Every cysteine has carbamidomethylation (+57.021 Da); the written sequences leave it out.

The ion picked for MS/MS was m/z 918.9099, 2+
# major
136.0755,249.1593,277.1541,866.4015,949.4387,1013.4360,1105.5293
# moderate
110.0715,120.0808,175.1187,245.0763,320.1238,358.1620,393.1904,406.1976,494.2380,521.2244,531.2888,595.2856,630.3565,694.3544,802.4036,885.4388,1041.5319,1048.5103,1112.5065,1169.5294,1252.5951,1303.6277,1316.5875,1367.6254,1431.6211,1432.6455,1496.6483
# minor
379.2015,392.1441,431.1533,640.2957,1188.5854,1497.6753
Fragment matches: 249.1593 a2 | 136.0755 imm(Y) | 949.4387 y9-CH4SO | 277.1541 b2 | 1105.5293 y11-CH4SO | 1013.4360 y9 | 866.4015 y8 | 1169.5294 y11 | 802.4036 y8-CH4SO | 595.2856 y5 | 521.2244 b4 | 694.3544 y6 | 120.0808 imm(F) | 1252.5951 y12-CH4SO | 1048.5103 y10-CH4SO | 1367.6254 y13-CH4SO | 494.2380 y4 | 358.1620 internal LED | 531.2888 y5-CH4SO | 630.3565 y6-CH4SO | 393.1904 y3 | 175.1187 y1 | 320.1238 internal DFG | 406.1976 b3 | 1431.6211 y13 | 245.0763 internal ED | 1112.5065 y10 | 1316.5875 y12 | 392.1441 internal EDF
Assignment: YLEDFGVM[+15.9949]GDVTTAM[+15.9949]R
Confidence: 99%
Bond coverage: 12 of 15
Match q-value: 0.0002
Observed mass: 1835.805 Da
Residues whose order the peaks leave open: Y1-L2, G9-D10, A14-M15

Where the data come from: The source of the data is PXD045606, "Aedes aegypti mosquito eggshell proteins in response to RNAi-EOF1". Sample: Aedes aegypti aegypti. Aedes aegypti females were injected with dsRNA against eggshell organizing factor 1 (EOF1) or a firefly luciferase control, then blood fed. Eggshells from mature follicles were isolated and their proteins compared by proteomics to find proteins changed by EOF1 knockdown. Conditions of this sample: material: eggshell from mature ovarian follicles; extract: 6 M guanidine hydrochloride extraction, gel band; time: 4 days after blood meal. Cleavage enzyme: trypsin. The data come from Q Exactive Plus.